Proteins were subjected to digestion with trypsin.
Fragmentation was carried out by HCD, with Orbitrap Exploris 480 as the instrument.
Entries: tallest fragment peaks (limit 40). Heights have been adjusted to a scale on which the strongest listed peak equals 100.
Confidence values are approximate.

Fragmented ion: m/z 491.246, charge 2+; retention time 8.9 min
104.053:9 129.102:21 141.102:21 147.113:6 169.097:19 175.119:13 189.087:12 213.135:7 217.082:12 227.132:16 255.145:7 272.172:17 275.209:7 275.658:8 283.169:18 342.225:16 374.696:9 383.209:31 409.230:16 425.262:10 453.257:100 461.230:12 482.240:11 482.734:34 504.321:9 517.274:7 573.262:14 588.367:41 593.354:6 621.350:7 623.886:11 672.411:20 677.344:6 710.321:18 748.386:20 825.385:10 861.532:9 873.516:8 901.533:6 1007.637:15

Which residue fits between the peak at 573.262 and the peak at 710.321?
The spacing comes out at 137.059. That corresponds to histidine (H), residue mass 137.059.

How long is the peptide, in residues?
Peptide length = 8 residues.

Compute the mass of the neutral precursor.
Neutral mass: 980.477 Da; formula: (m/z − 1.00728) × 2.

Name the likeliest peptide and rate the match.
SEAERHPR (0.99)

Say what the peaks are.
y1 (175.119), y2 (272.172), y3 (409.230), y4^2 (283.169), y6^2 (383.209), b2 (217.082), b5 (573.262), b6 (710.321), y2-NH3 (255.145), y5-NH3 (677.344), y6-NH3 (748.386), y6-NH3^2 (374.696), a2 (189.087), parent-H2O^2 (482.240), parent-NH3^2 (482.734)